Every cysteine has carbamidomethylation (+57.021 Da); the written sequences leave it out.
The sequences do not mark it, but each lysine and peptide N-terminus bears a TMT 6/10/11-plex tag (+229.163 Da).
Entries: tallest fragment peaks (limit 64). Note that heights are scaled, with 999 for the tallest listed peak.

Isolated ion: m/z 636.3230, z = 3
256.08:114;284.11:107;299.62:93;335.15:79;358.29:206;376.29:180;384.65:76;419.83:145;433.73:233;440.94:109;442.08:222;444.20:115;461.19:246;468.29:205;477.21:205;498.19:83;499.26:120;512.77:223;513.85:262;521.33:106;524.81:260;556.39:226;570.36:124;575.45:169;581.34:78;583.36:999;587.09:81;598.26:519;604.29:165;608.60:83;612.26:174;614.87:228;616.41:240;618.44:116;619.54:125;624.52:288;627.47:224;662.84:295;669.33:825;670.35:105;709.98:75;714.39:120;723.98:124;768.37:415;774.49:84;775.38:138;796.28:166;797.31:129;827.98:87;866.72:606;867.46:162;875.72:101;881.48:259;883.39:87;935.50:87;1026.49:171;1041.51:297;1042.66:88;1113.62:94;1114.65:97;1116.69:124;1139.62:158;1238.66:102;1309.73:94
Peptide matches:
- QPQPWCLVAHNGDR: very high, 99%
Formula: C80[13C]4H128N25[15N]O23S
Error: +0.0 ppm
Share of listed intensity explained: 51%
Bonds covered: 9 of 13
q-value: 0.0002
Taxon: Homo sapiens
Measured neutral mass: 1905.947 Da
Peak annotations:
m/z 299.62: y5^2+
m/z 335.15: y6^2+
m/z 358.29: b1
m/z 384.65: y7^2+
m/z 444.20: y4-17
m/z 461.19: y4
m/z 521.33: y9^2+
m/z 570.36: b7^2+
m/z 581.34: y5-17
m/z 583.36: b3
m/z 598.26: y5
m/z 662.84: y11^2+
m/z 669.33: y6
m/z 670.35: y6 13C
m/z 723.98: b10^2+
m/z 768.37: y7
m/z 775.38: y13^2+
m/z 866.72: b13^2+
m/z 881.48: y8
m/z 1026.49: b6
m/z 1041.51: y9
m/z 1042.66: y9 13C
m/z 1139.62: b7
m/z 1238.66: b8
m/z 1309.73: b9

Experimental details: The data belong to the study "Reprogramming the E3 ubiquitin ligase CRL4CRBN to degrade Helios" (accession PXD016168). This sample is of Homo sapiens origin. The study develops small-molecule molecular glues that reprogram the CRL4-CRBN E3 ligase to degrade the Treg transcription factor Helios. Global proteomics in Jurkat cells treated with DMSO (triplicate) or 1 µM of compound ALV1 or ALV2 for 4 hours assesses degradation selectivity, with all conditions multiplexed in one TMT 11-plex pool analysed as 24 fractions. Experimental condition: run type: fraction series; strain: Jurkat; material: cells; health: T-cell acute lymphoblastic leukemia cell line; time: 4 hours; tmt channels: vehicle (DMSO) x3, ALV1 1 µM, ALV2 1 µM; fraction: 7. Digestion was done with trypsin. The peptide ions were fragmented by CID; the mass spectrometer was Orbitrap Fusion Lumos. Fragment m/z values are accurate only to about 0.5.